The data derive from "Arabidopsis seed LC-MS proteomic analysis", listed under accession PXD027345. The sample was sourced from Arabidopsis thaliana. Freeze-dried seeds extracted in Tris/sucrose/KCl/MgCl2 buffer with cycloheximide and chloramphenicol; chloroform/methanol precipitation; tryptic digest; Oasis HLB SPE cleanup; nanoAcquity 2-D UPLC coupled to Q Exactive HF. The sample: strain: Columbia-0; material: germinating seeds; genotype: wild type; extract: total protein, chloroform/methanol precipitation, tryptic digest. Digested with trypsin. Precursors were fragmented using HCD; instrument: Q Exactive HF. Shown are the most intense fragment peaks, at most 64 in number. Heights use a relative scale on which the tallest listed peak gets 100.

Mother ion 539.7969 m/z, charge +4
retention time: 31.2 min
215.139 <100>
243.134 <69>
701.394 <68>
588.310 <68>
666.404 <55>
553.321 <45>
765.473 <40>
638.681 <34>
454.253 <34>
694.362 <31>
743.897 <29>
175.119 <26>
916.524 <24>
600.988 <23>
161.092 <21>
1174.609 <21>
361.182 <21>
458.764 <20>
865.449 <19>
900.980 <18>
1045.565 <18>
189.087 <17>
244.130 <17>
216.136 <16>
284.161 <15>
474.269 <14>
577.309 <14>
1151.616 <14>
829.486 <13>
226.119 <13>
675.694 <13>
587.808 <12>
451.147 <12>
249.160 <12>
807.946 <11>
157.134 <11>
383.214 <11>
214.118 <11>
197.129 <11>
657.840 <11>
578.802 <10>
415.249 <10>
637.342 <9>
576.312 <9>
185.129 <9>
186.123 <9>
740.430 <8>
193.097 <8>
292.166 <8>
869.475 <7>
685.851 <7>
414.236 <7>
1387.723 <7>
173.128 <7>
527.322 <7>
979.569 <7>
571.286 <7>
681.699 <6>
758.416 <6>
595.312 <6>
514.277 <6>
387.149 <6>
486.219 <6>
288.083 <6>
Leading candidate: LELADKVNVEESKINIGER
Reliability: 0.99
Modifications: none
Monoisotopic mass: 2155.1485 Da
Precursor mass error: +4.6 ppm
Share of listed intensity explained: 64%
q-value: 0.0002
Order not fixed by the main ion series: G17-E18
Fragment assignments:
ion	m/z
y1	175.119
y3	361.182
y4	474.269
y5	588.310
y6	701.394
y7	829.486
y7²⁺	415.249
y8	916.524
y8²⁺	458.764
y9	1045.565
y10	1174.609
y10²⁺	587.808
y11²⁺	637.342
y12	1387.723
y12²⁺	694.362
y13²⁺	743.897
y14²⁺	807.946
y15³⁺	577.309
y16²⁺	900.980
y16³⁺	600.988
y17³⁺	638.681
y18³⁺	681.699
b2	243.134
y5-NH3	571.286
y9-H2O²⁺	514.277
y10-H2O²⁺	578.802
y12-NH3²⁺	685.851
a2	215.139
int LA-CO	157.134
int LA	185.129
int VN-CO	186.123
int VN	214.118
int SK	216.136
int DK	244.130
int ADKV	414.236
Probably mixed in: TSLYGDDVVIVAAHR (3+, m/z 539.29): b2 189.087, y3 383.214, y4 454.253, y5 553.321, y6 666.404, y7 765.473, y9 979.569, y11 1151.616